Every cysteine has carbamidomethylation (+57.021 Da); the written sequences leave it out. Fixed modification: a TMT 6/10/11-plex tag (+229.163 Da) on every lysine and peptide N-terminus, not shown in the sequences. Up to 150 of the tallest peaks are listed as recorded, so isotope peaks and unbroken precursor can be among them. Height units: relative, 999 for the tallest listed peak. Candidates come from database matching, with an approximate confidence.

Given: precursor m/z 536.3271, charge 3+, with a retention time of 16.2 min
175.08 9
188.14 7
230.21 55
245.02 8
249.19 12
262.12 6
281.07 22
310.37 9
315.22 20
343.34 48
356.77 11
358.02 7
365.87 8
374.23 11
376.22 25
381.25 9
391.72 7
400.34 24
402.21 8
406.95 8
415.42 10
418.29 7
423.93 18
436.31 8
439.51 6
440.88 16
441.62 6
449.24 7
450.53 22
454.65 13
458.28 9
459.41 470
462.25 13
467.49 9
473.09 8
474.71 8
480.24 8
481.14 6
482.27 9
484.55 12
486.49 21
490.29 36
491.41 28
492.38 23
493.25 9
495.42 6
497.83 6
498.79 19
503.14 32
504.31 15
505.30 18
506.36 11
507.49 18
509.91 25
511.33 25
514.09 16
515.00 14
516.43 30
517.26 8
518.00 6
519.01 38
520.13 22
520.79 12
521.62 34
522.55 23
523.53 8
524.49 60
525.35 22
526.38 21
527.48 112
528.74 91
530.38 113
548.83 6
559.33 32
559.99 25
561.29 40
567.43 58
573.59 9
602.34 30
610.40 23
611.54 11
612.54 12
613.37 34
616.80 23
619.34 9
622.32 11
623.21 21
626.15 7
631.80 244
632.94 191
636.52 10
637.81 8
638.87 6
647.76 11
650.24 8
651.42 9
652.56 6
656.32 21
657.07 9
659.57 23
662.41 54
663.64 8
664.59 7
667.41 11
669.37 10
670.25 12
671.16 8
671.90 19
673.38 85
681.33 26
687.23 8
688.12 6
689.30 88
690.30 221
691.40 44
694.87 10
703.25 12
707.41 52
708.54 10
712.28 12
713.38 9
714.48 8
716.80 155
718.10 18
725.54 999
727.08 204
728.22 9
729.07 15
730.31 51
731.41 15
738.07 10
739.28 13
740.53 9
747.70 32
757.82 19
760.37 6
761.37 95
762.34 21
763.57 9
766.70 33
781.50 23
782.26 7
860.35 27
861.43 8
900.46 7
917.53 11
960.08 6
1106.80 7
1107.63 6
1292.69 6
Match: LFAEAVQKSR
Reliability: 99%
Elemental formula: C67[13C]8H125N17[15N]2O19 | Mass error: -0.8 ppm | Bond coverage: 8 of 9 | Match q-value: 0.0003 | From protein: Carbamoyl-phosphate synthase [ammonia], mitochondrial (Cps1, Q8C196) | Species: Mus musculus | Residues the ladder does not order: Q7-K8
Annotation:
459.41 y6²⁺
690.30 b4
716.80 b9²⁺
530.38 p-H2O³⁺
761.37 b5
673.38 b8²⁺
343.34 b1
691.40 b4 iso1
561.29 b3
490.29 b2
559.33 y8²⁺
602.34 y3-NH3
860.35 b6
762.34 b5 iso1
315.22 a1
861.43 b6 iso1

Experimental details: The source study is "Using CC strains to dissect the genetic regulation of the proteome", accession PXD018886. Sample species: Mus musculus. Conditions of this sample: material: liver; strain: Collaborative Cross inbred strains (mixed); mixed: 10 Collaborative Cross mice of both sexes plus pooled reference channel. Enzymatic digestion was performed using trypsin. MS instrument: Orbitrap Fusion Lumos | fragmentation: CID. Fragments were measured at unit resolution, so match them within 0.5 m/z.